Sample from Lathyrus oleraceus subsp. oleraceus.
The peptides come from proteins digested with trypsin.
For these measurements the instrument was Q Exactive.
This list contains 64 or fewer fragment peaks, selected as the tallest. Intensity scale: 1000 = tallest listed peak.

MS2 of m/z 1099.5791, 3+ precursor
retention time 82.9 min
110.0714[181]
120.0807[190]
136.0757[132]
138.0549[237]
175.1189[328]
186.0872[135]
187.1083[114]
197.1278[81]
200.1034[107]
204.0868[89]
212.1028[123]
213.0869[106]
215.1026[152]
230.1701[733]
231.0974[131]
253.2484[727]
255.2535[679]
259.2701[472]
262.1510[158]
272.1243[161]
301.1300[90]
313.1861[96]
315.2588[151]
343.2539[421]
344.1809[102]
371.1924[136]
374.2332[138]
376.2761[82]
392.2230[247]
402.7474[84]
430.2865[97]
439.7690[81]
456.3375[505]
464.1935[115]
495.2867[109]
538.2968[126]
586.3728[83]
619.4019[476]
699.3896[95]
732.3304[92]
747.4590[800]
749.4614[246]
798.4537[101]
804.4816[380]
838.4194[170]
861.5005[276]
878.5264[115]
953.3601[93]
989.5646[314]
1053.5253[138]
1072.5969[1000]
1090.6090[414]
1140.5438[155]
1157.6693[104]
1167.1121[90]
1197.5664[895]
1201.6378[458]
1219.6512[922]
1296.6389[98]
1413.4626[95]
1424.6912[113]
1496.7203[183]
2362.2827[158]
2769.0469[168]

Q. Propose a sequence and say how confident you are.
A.
  (tmt)-ILYQGGQTEIVGVDVAQVGSSQWNYLSR | 99%

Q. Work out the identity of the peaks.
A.
136.0757,Imm-Y
175.1189,y1
186.0872,internal QG
187.1083,internal VD-CO
200.1034,internal AQ
213.0869,internal TE-H2O
215.1026,internal VD
230.1701,intact tag
231.0974,internal TE
262.1510,y2
272.1243,internal GVD
301.1300,internal WN
315.2588,a1
343.2539,b1
344.1809,internal TEI
371.1924,internal VGVD
456.3375,b2
464.1935,internal WNY
538.2968,y4
619.4019,b3
747.4590,b4
804.4816,b5
838.4194,y6
861.5005,b6
989.5646,b7
1072.5969,b8-H2O
1090.6090,b8
1140.5438,y9
1197.5664,y10
1201.6378,b9-H2O
1219.6512,b9
1296.6389,y11
1424.6912,y12

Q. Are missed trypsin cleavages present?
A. None.